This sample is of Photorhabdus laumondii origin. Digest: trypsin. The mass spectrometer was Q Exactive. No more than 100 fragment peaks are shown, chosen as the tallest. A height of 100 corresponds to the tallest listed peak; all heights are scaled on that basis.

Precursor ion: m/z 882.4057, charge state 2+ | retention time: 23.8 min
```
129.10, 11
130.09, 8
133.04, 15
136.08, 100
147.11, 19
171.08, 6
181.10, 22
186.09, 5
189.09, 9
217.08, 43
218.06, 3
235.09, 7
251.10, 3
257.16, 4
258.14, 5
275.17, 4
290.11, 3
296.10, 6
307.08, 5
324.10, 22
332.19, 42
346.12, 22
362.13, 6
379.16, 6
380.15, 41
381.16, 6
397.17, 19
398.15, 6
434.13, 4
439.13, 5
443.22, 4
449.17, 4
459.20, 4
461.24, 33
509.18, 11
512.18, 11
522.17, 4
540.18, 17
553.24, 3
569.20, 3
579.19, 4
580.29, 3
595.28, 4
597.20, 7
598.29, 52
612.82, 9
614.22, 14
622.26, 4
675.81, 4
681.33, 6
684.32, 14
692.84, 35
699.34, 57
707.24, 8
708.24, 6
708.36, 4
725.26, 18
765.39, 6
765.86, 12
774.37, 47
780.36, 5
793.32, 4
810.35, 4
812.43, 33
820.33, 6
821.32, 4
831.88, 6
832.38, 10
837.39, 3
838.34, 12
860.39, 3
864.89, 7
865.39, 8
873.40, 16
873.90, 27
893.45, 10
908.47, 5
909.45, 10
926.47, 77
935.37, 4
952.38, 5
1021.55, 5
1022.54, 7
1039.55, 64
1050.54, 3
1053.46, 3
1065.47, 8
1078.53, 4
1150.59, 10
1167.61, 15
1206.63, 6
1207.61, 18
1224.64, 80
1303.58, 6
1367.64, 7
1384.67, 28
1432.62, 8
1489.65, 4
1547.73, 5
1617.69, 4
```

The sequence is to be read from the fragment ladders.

The neutral mass of the precursor (m/z 882.4057, 2+) is 1762.797 Da.

y series, read from the C-terminus, starting from water plus a proton (19.018):
y1 147.11: +128.09 = K
y2 275.17: +128.06 = Q
y3 332.19: +57.02 = G
y4 461.24: +129.05 = E
y5 598.29: +137.05 = H
y6 699.34: +101.05 = T
y7 812.43: +113.09 = L/I
y8 926.47: +114.04 = N
y9 1039.55: +113.08 = L/I
y10 1167.61: +128.06 = Q
y11 1224.64: +57.03 = G
y12 1384.67: +160.03 = C(+57.02)
y13 1547.73: +163.06 = Y
Last y ion to MH+: 216.07 = a gap that could be D + T, or E + S

b ions, from the N-terminus, starting at a proton (1.007):
b2 217.08: +216.07 = a gap that could be D + T, or E + S
b3 380.15: +163.07 = Y
b4 540.18: +160.03 = C(+57.02)
b5 597.20: +57.02 = G
b6 725.26: +128.06 = Q
b7 838.34: +113.08 = L/I
b8 952.38: +114.04 = N
b9 1065.47: +113.09 = L/I
b11 1303.58: +238.11 = a gap that could be H + T
b12 1432.62: +129.04 = E
b13 1489.65: +57.03 = G
b14 1617.69: +128.04 = Q
From the final b ion to the whole peptide (MH+ minus water): 128.10 = K

The steps fix (216.07 Da)YC[Carbamidomethyl]GQLNLTHEGQK, where a mass stands for residues that they leave open. Mass does not tell L from I, so L stands for either.

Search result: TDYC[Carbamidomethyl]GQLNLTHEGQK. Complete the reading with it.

TD accounts for the 216.07 gap (calc. 216.075).
The peptide's calculated mass is 1762.794 Da.

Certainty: confident
Ions assigned: 147.11: y1; 275.17: y2; 332.19: y3; 461.24: y4; 598.29: y5; 699.34: y6; 812.43: y7; 926.47: y8; 1039.55: y9; 1167.61: y10; 1224.64: y11; 612.82: y11^2; 1384.67: y12; 692.84: y12^2; 1547.73: y13; 774.37: y13^2; 831.88: y14^2; 217.08: b2; 380.15: b3; 540.18: b4; 597.20: b5; 725.26: b6; 838.34: b7; 952.38: b8; 1065.47: b9; 1303.58: b11; 1432.62: b12; 1489.65: b13; 1617.69: b14; 129.10: y1-H2O; 130.09: y1-NH3; 257.16: y2-H2O; 258.14: y2-NH3; 443.22: y4-H2O; 580.29: y5-H2O; 681.33: y6-H2O; 909.45: y8-NH3; 1021.55: y9-H2O; 1022.54: y9-NH3; 1150.59: y10-NH3; 1206.63: y11-H2O; 1207.61: y11-NH3; 1367.64: y12-NH3; 684.32: y12-NH3^2; 765.86: y13-NH3^2; 362.13: b3-H2O; 522.17: b4-H2O; 579.19: b5-H2O; 707.24: b6-H2O; 708.24: b6-NH3; 820.33: b7-H2O; 821.32: b7-NH3; 935.37: b8-NH3; 189.09: a2; 512.18: a4; 569.20: a5; 810.35: a7; 873.40: precursor-H2O^2; 873.90: precursor-NH3^2; 186.09: int GQ; 218.06: int C[Carbamidomethyl]G; 296.10: int YC[Carbamidomethyl]-CO; 324.10: int YC[Carbamidomethyl]; 346.12: int C[Carbamidomethyl]GQ; 439.13: int DYC[Carbamidomethyl]; 459.20: int C[Carbamidomethyl]GQL; 509.18: int YC[Carbamidomethyl]GQ; 133.04: immonium C(cam); 136.08: immonium Y; 832.38: y14^2+i